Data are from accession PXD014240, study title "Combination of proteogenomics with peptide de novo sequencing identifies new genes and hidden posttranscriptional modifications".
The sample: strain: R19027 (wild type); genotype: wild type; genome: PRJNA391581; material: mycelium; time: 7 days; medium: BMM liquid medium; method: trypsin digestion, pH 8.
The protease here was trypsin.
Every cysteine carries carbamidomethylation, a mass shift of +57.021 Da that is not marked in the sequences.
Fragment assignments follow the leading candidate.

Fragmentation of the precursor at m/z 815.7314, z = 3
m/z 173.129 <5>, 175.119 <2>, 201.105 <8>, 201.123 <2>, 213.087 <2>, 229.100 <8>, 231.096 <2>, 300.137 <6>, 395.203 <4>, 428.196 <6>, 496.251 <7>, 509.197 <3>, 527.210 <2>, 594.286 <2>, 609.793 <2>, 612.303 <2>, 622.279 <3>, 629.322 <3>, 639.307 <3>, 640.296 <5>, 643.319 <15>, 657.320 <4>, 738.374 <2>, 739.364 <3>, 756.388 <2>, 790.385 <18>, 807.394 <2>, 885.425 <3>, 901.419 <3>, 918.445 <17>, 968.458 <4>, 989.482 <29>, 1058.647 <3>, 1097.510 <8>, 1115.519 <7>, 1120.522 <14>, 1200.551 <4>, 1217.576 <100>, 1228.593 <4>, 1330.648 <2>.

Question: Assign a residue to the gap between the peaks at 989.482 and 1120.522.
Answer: The separation is 131.040, consistent with methionine (M) at residue mass 131.040.

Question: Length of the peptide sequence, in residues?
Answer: Its length is 22 residues.

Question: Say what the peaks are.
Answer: {"a2": 173.13, "y1": 175.12, "internal-PM-CO": 201.11, "b2": 201.12, "internal-ET-H2O": 213.09, "internal-PM": 229.10, "internal-ET": 231.10, "internal-PMA": 300.14, "y3": 395.20, "internal-PMAQ": 428.20, "y4": 496.25, "b6-NH3": 527.21, "a7": 629.32, "b7-H2O": 639.31, "b7-NH3": 640.30, "y5": 643.32, "b7": 657.32, "b8-H2O": 738.37, "b8-NH3": 739.36, "b8": 756.39, "y6": 790.39, "b9": 885.43, "y7-NH3": 901.42, "y7": 918.45, "b10-H2O": 968.46, "y8": 989.48, "b11-H2O": 1097.51, "b11": 1115.52, "y9": 1120.52, "y10-NH3": 1200.55, "y10": 1217.58, "b12": 1228.59, "y11": 1330.65}

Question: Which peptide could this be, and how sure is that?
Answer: SLGDNGIVETEIPMAQFFTGYR
Assignment confidence: very high

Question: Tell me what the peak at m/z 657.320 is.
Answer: Ion b7 is the peak at m/z 657.320: the first 7 residues (SLGDNGI), charge 1+.

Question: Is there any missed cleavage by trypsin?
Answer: None were missed.

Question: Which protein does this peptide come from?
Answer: xanthine dehydrogenase (SMACR_04084, A0A8S8ZLZ7), residues 407 to 428.